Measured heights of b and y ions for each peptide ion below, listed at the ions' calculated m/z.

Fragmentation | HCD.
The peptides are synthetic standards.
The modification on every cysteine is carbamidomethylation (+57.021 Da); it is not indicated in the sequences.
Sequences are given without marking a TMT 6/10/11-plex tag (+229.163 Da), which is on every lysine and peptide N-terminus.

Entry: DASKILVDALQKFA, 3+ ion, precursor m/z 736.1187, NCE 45
345.1971	44	b1
416.2343	18	b2
430.7657	45	b4++
487.3078	55	b5++
503.2663	16	b3
543.8498	50	b6++
593.3840	19	b7++
594.3813	28	y3
650.8975	100	b8++
686.4160	30	b9++
722.4398	18	y4
742.9581	8	b10++
806.9874	6	b11++
835.5239	10	y5
860.5242	13	b4
906.5610	17	y6
931.5794	6	y13++
973.6083	12	b5
1021.5880	9	y7
1086.6923	8	b6
1120.6564	7	y8
1233.7405	4	y9
1300.7877	11	b8
1346.8245	4	y10

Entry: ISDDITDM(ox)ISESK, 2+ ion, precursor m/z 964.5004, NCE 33
343.2543	55	b1
376.2757	27	y1
430.2863	18	b2
463.3078	55	y2
545.3132	73	b3
592.3503	18	y3
660.3402	100	b4
679.3824	45	y4
773.4243	27	b5
792.4664	18	y5
874.4719	18	b6
939.5018	18	y6
989.4989	64	b7

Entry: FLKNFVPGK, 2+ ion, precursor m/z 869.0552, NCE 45
376.2757	28	y1
377.2386	67	b1
433.2972	12	y2
481.3154	12	b4++
490.3227	32	b2
530.3500	100	y3
554.8496	5	b5++
629.4184	10	y4
776.4868	5	y5
847.5806	26	b3
890.5297	3	y6
961.6235	65	b4
1108.6919	22	b5
1207.7604	6	b6

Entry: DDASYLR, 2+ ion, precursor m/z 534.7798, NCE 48
175.1190	100	y1
288.2030	10	y2
345.1971	45	b1
451.2664	5	y3
460.2241	52	b2
531.2612	31	b3
538.2984	4	y4
609.3355	39	y5
618.2932	56	b4
724.3624	21	y6
781.3566	8	b5

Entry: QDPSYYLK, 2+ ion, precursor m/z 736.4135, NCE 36
358.2288	20	b1
376.2757	24	y1
473.2557	100	b2
489.3598	15	y2
570.3085	1	b3
652.4232	15	y3
657.3405	4	b4
815.4865	7	y4
820.4039	9	b5
902.5185	4	y5
983.4672	11	b6
999.5712	72	y6
1096.5513	7	b7
1114.5981	13	y7

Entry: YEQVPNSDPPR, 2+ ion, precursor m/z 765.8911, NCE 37
175.1190	23	y1
272.1717	3	y2
369.2245	100	y3
393.2336	6	b1
522.2761	10	b2
650.3347	32	b3
749.4031	27	b4
782.3792	3	y7
960.4988	1	b6
1009.5061	1	y9
1138.5487	1	y10
1162.5577	21	b8

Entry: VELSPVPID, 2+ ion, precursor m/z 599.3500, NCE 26
247.1288	2	y2
344.1816	48	y3
458.2812	1	b2
571.3653	3	b3
658.3973	10	b4
755.4501	2	b5
854.5185	100	b6

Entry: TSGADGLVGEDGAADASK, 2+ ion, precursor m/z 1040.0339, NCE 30
331.2179	15	b1
376.2757	20	y1
418.2499	10	b2
463.3078	19	y2
475.2714	7	b3
534.3448	78	y3
546.3085	12	b4
649.3718	15	y4
661.3354	100	b5
718.3569	15	b6
720.4089	13	y5
791.4460	5	y6
831.4410	37	b7
848.4675	74	y7
930.5094	39	b8
963.4944	21	y8
987.5308	7	b9
1092.5371	6	y9
1116.5735	15	b10
1149.5585	45	y10
1231.6003	52	b11
1248.6270	20	y11
1288.6218	4	b12
1359.6589	8	b13
1361.7109	4	y12
1418.7324	56	y13
1430.6960	6	b14
1533.7594	7	y14
1545.7230	30	b15
1604.7965	3	y15
1616.7601	4	b16
1661.8180	4	y16
1703.7921	4	b17
1748.8500	7	y17

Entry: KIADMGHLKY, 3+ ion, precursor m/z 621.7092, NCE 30
182.0812	3	y1
294.2177	7	b1++
350.7597	8	b2++
386.2783	13	b3++
395.2447	19	y4++
423.7554	7	y5++
443.7917	100	b4++
489.2756	19	y6++
509.3120	14	b5++
537.8228	22	b6++
539.3391	37	y2
546.7891	2	y7++
582.3077	1	y8++
587.4281	3	b1
606.3522	56	b7++
652.4232	33	y3
662.8942	18	b8++
700.5121	2	b2
789.4821	5	y4
846.5035	9	y5
886.5762	15	b4
977.5440	14	y6
1017.6167	2	b5
1074.6382	5	b6
1092.5709	3	y7
1163.6080	2	y8

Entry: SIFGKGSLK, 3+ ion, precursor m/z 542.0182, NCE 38
317.2022	76	b1
376.2757	57	y1
430.2863	56	b2
489.3598	17	y2
495.8392	9	y5++
496.3207	29	b5++
524.3500	54	y6++
568.3474	29	b7++
576.3918	16	y3
577.3547	33	b3
597.8842	100	y7++
624.8895	19	b8++
633.4133	59	y4
654.4262	54	y8++
1047.6926	4	y6
1194.7611	3	y7

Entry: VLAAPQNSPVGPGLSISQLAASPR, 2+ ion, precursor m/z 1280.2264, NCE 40
175.1190	4	y1
272.1717	8	y2
329.2386	58	b1
359.2037	5	y3
430.2408	4	y4
442.3227	69	b2
501.2780	7	y5
513.3598	100	b3
584.3969	58	b4
614.3621	5	y6
681.4497	1	b5
742.4206	4	y7
809.5082	5	b6
829.4526	8	y8
923.5512	6	b7
942.5367	5	y9
1010.5832	7	b8
1029.5687	9	y10
1142.6528	3	y11
1199.6743	4	y12
1206.7043	3	b10
1263.7258	2	b11
1296.7271	17	y13
1353.7485	23	y14
1452.8169	5	y15
1549.8696	28	y16
1636.9017	9	y17
1750.9446	6	y18
1879.0032	2	y19
1976.0559	20	y20

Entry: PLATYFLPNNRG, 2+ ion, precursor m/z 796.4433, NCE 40
232.1404	15	y2
346.1833	17	y3
440.3070	96	b2
511.3441	75	b3
557.2791	84	y5
612.3918	71	b4
670.3631	30	y6
775.4551	100	b5
817.4315	29	y7
922.5236	76	b6
980.4948	30	y8
1035.6077	25	b7
1081.5425	32	y9
1152.5796	37	y10
1265.6637	12	y11

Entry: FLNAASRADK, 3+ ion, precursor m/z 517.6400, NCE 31
359.7241	5	y4++
376.2757	100	y1
377.2386	26	b1
474.2772	18	y7++
490.3227	22	b2
491.3027	51	y2
495.2901	51	b7++
530.8087	12	b8++
531.2987	28	y8++
562.3398	87	y3
587.8407	32	y9++
588.3221	98	b9++
604.3656	37	b3
675.4027	44	b4
746.4398	25	b5

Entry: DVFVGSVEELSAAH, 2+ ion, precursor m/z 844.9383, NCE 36
156.0768	100	y1
227.1139	31	y2
298.1510	9	y3
345.1971	18	b1
385.1830	11	y4
444.2656	20	b2
498.2671	3	y5
591.3340	32	b3
627.3097	2	y6
690.4024	30	b4
747.4238	16	b5
756.3522	1	y7
834.4559	32	b6
933.5243	18	b7
999.4742	2	y10
1062.5669	19	b8
1191.6095	23	b9
1304.6936	9	b10
1391.7256	7	b11
1462.7627	2	b12
1533.7998	3	b13